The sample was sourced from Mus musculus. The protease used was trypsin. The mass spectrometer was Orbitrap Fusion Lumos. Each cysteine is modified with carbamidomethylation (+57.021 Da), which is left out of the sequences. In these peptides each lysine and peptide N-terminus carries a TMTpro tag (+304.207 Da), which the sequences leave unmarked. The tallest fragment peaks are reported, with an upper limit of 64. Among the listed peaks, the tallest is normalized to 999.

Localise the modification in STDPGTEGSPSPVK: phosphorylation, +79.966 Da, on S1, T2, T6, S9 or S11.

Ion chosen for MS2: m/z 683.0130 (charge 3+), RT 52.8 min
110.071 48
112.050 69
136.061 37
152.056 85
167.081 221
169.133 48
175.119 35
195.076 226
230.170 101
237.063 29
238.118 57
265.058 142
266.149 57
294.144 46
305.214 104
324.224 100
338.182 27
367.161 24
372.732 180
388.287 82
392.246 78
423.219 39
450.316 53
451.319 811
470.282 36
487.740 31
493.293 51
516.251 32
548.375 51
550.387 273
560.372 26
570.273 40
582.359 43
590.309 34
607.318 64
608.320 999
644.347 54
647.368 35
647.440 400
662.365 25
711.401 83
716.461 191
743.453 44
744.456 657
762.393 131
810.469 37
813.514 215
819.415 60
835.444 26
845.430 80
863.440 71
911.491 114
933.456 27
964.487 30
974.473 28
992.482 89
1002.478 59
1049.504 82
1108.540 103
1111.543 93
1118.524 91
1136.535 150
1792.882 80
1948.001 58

site: S11 | peptide: STDPGTEGSPS(ph)PVK. S11 fits y5 at 911.491 and b9 at 1136.535; the alternative, S9, fails to. The fragment evidence, y5 at 911.491, b7 at 992.482 and b9 at 1136.535, agrees with S11 but not with T6. The ions b3 at 608.320, b5 at 762.393 and b9 at 1136.535 fit S11 and not T2.

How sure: confident
Peak labels: 451.319 [y1]; 550.387 [y2]; 647.440 [y3]; 324.224 [y3(2+)]; 911.491 [y5]; 392.246 [b1]; 493.293 [b2]; 608.320 [b3]; 762.393 [b5]; 863.440 [b6]; 992.482 [b7]; 1049.504 [b8]; 1136.535 [b9]; 716.461 [y4-98]; 813.514 [y5-98]; 590.309 [b3-18]; 845.430 [b6-18]; 974.473 [b7-18]; 1118.524 [b9-18]; 835.444 [a6]; 964.487 [a7]; 1108.540 [a9]; 237.063 [internal PS(ph)-28]; 265.058 [internal PS(ph)]; 305.214 [intact tag]